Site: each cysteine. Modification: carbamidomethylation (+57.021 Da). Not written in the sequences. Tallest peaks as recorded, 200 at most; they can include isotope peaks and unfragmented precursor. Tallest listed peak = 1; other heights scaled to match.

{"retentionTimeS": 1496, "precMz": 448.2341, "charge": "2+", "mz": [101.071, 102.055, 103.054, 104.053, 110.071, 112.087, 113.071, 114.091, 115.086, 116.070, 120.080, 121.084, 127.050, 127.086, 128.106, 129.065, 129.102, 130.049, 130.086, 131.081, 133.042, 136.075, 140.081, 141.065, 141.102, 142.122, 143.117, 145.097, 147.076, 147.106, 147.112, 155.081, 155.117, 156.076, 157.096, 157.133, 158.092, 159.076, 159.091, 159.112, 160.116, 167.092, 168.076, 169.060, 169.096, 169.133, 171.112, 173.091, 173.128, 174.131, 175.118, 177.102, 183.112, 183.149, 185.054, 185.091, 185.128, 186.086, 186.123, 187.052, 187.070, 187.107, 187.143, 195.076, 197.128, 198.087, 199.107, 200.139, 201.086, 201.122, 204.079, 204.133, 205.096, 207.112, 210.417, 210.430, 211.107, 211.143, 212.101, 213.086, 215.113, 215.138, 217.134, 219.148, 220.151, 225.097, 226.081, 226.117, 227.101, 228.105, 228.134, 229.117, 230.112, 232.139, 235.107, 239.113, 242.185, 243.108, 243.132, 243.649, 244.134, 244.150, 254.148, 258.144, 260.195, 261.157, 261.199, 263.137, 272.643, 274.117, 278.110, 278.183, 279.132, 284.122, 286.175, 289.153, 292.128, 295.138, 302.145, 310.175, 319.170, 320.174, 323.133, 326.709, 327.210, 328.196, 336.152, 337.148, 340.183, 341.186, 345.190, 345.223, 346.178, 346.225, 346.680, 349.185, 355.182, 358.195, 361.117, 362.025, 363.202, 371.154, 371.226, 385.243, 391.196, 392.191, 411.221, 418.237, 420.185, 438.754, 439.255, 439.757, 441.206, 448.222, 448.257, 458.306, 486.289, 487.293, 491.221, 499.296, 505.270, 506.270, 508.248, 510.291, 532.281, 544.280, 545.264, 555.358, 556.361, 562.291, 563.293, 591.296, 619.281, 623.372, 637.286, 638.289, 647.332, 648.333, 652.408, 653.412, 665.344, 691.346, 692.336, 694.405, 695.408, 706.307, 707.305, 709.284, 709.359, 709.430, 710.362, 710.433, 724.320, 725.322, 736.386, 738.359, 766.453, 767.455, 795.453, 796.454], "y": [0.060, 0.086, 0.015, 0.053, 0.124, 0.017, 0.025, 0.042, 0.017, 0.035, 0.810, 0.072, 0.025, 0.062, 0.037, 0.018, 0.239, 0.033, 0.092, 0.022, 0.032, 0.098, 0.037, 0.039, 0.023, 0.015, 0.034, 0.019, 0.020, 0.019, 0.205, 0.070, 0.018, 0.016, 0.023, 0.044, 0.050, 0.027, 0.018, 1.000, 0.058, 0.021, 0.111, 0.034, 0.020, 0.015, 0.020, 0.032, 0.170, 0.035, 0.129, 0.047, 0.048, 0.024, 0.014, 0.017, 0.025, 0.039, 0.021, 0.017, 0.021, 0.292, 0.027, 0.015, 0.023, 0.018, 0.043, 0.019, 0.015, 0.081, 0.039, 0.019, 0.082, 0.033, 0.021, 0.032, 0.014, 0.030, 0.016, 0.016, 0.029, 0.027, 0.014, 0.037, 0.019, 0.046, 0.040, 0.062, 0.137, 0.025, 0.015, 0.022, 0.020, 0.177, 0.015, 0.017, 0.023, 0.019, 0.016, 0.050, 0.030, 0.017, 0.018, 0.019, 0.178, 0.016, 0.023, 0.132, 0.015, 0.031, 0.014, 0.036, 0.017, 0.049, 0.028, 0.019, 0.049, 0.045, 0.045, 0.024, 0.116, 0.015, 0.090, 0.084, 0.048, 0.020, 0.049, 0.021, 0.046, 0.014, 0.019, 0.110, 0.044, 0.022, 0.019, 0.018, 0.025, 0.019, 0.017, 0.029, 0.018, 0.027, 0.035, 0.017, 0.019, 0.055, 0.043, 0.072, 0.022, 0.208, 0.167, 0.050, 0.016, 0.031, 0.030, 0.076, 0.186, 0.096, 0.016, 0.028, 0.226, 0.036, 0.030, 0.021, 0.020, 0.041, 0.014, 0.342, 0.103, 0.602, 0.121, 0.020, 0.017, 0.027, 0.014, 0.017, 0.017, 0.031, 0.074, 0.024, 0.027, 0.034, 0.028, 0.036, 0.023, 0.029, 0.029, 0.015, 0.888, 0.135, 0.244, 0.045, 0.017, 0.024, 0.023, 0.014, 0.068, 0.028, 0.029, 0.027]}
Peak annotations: 112.087 (Imm-R-NH3) | 120.080 (Imm-F) | 121.084 (Imm-F isotope) | 158.092 (y1-NH3) | 159.112 (a2) | 160.116 (a2 isotope) | 169.096 (b2-H2O) | 175.118 (y1) | 177.102 (FG-CO internal) | 187.107 (b2) | 205.096 (FG internal) | 215.113 (y2-NH3) | 232.139 (y2) | 244.134 (y5-H2O^2+) | 272.643 (y6-H2O^2+) | 274.117 (FGS-H2O internal) | 292.128 (FGS internal) | 302.145 (y3-NH3) | 319.170 (y3) | 320.174 (y3 isotope) | 346.178 (y7-H2O^2+) | 346.680 (y7-H2O^2+ isotope) | 355.182 (y7^2+) | 363.202 (a4) | 391.196 (b4) | 418.237 (y4) | 505.270 (y5) | 506.270 (y5 isotope) | 544.280 (y6-H2O) | 545.264 (y6-NH3) | 562.291 (y6) | 563.293 (y6 isotope) | 691.346 (y7-H2O) | 692.336 (y7-NH3) | 709.359 (y7) | 710.362 (y7 isotope)
Possible peptides: {"SVFGSVSGR": "99%"}
Modifications: none | Calculated monoisotopic mass: 894.4559 Da | Precursor error: -2.5 ppm | Share of listed intensity explained: 44% | From protein: Dynein axonemal intermediate chain 4 (LOC116303703, A0A6P8IQF8) | Observed mass: 894.454 Da | Residues whose order the peaks leave open: S1-V2

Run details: Derived from Actinia fragacea. Experimental condition: extract: SDT buffer protein extract, trypsin digest. Enzyme: trypsin. Fragmentation was carried out by HCD, with Q Exactive HF as the instrument.